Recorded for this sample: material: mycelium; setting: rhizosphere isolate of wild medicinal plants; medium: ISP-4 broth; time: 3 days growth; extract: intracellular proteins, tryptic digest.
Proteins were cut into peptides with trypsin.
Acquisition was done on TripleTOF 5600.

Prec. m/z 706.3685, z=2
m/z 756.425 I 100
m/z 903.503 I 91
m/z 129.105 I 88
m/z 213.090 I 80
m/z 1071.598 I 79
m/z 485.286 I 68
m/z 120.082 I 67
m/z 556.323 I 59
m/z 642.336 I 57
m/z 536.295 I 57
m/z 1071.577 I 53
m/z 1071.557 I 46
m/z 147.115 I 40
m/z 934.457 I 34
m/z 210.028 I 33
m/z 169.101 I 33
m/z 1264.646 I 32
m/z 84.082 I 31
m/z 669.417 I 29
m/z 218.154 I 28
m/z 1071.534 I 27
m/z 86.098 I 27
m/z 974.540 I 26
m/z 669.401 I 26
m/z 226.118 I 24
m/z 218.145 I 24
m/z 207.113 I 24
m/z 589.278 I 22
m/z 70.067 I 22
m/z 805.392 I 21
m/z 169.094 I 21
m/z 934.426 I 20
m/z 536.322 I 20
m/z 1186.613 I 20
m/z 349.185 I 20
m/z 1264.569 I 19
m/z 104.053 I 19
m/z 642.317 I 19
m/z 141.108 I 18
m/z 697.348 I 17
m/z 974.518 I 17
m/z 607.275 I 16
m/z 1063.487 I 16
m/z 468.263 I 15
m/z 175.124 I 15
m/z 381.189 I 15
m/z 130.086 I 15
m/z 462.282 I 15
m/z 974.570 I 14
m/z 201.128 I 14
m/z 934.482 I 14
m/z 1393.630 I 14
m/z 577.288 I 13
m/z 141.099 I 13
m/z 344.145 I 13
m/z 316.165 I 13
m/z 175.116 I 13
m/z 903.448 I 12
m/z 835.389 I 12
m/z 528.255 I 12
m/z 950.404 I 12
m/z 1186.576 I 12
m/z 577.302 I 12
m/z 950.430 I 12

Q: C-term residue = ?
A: Arginine (R).

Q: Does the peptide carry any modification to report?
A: The answer is no.

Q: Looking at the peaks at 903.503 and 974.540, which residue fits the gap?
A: The residue mass of alanine (A) is 71.037, which matches the gap of 71.037.

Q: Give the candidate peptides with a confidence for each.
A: GAPDPAFSLAPAAAR
P(correct): 0.99

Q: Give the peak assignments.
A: imm. P (70.067); imm. L/I (86.098); imm. F (120.082); y1+ (175.116); b3+ (226.118); internal PAF (316.165); y5-NH3+ (468.263); y5+ (485.286); y11++ (536.295); y6+ (556.323); y13++ (642.336); y7+ (669.401); y8+ (756.425); y9+ (903.503); y10+ (974.540); y11+ (1071.598); y12+ (1186.613)
Further peaks fit a co-eluting peptide: FSDKEIDDLMAK, 2+, precursor 706.34. Ions: y5+ (577.302); y8+ (934.457); b8+ (950.404); b9+ (1063.487)